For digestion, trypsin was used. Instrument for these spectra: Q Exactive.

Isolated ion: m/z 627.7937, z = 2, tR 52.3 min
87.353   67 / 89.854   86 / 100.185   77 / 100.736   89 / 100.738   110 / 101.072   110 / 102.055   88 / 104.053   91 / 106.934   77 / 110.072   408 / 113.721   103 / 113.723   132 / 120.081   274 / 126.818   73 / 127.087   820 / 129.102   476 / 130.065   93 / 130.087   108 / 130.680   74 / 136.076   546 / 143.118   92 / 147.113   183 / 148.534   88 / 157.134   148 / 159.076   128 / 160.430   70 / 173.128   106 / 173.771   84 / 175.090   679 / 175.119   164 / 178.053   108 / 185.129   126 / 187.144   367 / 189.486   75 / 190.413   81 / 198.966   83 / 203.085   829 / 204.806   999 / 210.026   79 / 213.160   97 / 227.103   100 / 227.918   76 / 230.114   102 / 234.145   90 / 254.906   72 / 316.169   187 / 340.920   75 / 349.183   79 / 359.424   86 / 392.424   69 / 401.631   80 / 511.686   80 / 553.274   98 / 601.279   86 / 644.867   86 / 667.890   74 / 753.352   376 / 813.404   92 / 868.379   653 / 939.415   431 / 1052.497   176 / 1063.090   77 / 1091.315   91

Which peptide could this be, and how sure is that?
AMLADAENYTR
Confidence: 99%

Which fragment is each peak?
* 175.119 = y1
* 553.274 = y4
* 753.352 = y6
* 868.379 = y7
* 939.415 = y8
* 1052.497 = y9
* 203.085 = b2
* 316.169 = b3
* 175.090 = a2
* 102.055 = E immonium
* 104.053 = M immonium
* 136.076 = Y immonium

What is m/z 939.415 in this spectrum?
Identity of m/z 939.415: y8 - the last 8 residues (ADAENYTR), charge 1+.

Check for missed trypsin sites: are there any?
Missed cleavages: none.